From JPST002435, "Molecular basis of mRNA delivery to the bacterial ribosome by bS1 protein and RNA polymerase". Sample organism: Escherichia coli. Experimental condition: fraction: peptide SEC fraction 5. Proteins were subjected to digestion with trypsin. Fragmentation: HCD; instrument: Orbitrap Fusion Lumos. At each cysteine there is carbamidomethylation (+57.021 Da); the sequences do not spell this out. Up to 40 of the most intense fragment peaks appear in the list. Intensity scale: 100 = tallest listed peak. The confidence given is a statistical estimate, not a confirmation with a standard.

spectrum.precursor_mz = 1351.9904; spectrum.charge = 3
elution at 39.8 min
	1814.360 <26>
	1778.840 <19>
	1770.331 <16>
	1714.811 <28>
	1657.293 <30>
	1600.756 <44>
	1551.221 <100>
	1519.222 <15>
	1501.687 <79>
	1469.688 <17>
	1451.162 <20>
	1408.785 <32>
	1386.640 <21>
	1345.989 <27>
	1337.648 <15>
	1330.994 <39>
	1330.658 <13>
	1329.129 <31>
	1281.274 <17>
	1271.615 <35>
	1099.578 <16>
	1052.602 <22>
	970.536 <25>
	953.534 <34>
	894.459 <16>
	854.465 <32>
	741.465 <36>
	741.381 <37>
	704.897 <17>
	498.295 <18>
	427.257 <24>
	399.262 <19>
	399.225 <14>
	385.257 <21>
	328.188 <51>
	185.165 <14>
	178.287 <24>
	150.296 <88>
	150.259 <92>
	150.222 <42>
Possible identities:
1. LVDVAQDLVVTEDDCGTHEGIMM[+15.9949]TPVIEGGDVKEPLR - 55%
2. LVDVAQDLVVTEDDCGTHEGIM[+15.9949]MTPVIEGGDVKEPLR - 45%
Same sequence; the site is what is uncertain.
From protein: DNA-directed RNA polymerase subunit beta' (rpoC, P0A8T8); Taxon: Escherichia coli; Observed mass: 4052.949 Da
Labelled peaks (best match): 1551.221 y28^2+ | 1501.687 y27^2+ | 328.188 b3 | 1600.756 y29^2+ | 1330.994 p-CH4SO^3+ iso1 | 741.381 b7 | 741.465 y6 | 1271.615 y23^2+ | 953.534 b9 | 854.465 b8 | 1408.785 y13 | 1329.129 y24^2+ | 1657.293 y30^2+ | 1714.811 y31^2+ | 1345.989 p-H2O^3+ | 1814.360 y33^2+ | 970.536 y9 | 427.257 b4 | 1052.602 b10 | 1386.640 y25^2+ | 385.257 y3 | 1451.162 y26^2+ | 1778.840 y32^2+ | 399.262 a4 | 498.295 b5 | 704.897 y13^2+ | 1281.274 y35^3+ | 1469.688 b27-NH3^2+ | 1099.578 y10 | 1770.331 y32-NH3^2+ | 894.459 y16^2+ | 1519.222 y28-CH4SO^2+ | 185.165 a2 | 399.225 internal-VIEG | 1330.658 p-CH4SO^3+